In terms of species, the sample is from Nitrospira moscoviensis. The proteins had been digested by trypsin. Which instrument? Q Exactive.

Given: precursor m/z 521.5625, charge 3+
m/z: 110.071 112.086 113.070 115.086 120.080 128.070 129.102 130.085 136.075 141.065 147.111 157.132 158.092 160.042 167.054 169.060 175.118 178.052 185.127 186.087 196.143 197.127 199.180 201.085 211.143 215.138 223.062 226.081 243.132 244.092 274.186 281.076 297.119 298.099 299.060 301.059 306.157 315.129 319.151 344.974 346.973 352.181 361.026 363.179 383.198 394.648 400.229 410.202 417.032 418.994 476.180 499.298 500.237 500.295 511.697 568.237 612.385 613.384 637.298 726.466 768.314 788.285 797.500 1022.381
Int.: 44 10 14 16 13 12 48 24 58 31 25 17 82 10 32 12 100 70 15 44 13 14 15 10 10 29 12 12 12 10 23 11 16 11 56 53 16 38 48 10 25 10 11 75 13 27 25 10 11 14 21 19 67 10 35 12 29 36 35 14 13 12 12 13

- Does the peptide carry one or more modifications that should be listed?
  Yes - trioxidation on C8.

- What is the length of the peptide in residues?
  It has 13 residues.

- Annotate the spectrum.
  y(1) at 175.118; y(2) at 306.157; y(3) at 363.179; y(4) at 500.237; y(5) at 637.298; y(5)++ at 319.151; y(6) at 788.285; y(6)++ at 394.648; y(7)++ at 476.180; y(8) at 1022.381; y(8)++ at 511.697; y(9)++ at 568.237; b(2) at 186.087; b(3) at 315.129; b(2)-NH3 at 169.060; b(3)-H2O at 297.119; b(3)-NH3 at 298.099; b(4)-H2O at 410.202; a(2) at 158.092; int IA-CO at 157.132; int IA at 185.127; int AE at 201.085; int EI-CO at 215.138; int EI at 243.132; imm. H at 110.071; imm. R-NH3 at 112.086; imm. Y at 136.075

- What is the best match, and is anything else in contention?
  NAEIIAYC[+47.9847]HHGMR (fairly confident, 90%)